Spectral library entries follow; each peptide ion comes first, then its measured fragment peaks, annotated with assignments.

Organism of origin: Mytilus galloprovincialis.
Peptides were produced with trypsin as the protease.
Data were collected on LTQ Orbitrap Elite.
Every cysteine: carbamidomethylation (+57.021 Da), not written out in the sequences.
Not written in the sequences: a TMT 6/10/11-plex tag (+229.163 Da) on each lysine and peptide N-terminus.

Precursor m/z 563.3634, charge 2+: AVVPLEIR
mz = 102.0549 abundance = 69 ann = immonium E
mz = 110.0713 abundance = 42
mz = 116.0709 abundance = 44
mz = 158.0921 abundance = 92 ann = y1-NH3
mz = 175.1184 abundance = 456 ann = y1
mz = 177.1025 abundance = 46
mz = 183.1493 abundance = 72 ann = internal-PL-CO
mz = 188.1599 abundance = 54
mz = 211.1445 abundance = 69 ann = internal-PL
mz = 230.1700 abundance = 322 ann = whole tag
mz = 253.2413 abundance = 484
mz = 257.2548 abundance = 539
mz = 259.2738 abundance = 553
mz = 261.2684 abundance = 617
mz = 271.1761 abundance = 101 ann = y2-NH3
mz = 273.2117 abundance = 119 ann = a1
mz = 288.2024 abundance = 521 ann = y2
mz = 301.2062 abundance = 240 ann = b1
mz = 340.1864 abundance = 212 ann = internal-PLE
mz = 372.2804 abundance = 136 ann = a2
mz = 400.2751 abundance = 420 ann = b2
mz = 471.3473 abundance = 64 ann = a3
mz = 498.3431 abundance = 44
mz = 499.3433 abundance = 935 ann = b3
mz = 572.5828 abundance = 42
mz = 610.3539 abundance = 232 ann = y5-NH3
mz = 627.3800 abundance = 256 ann = y5
mz = 681.4847 abundance = 81 ann = a5
mz = 709.4799 abundance = 243 ann = b5
mz = 726.4498 abundance = 137 ann = y6
mz = 825.5180 abundance = 172 ann = y7
mz = 828.1522 abundance = 40
mz = 838.5209 abundance = 218 ann = b6
mz = 872.7454 abundance = 41
mz = 896.5542 abundance = 215
mz = 951.5735 abundance = 91
mz = 967.5931 abundance = 293
mz = 968.5924 abundance = 999
mz = 970.5975 abundance = 405
mz = 1081.6925 abundance = 41
Conf.: 0.99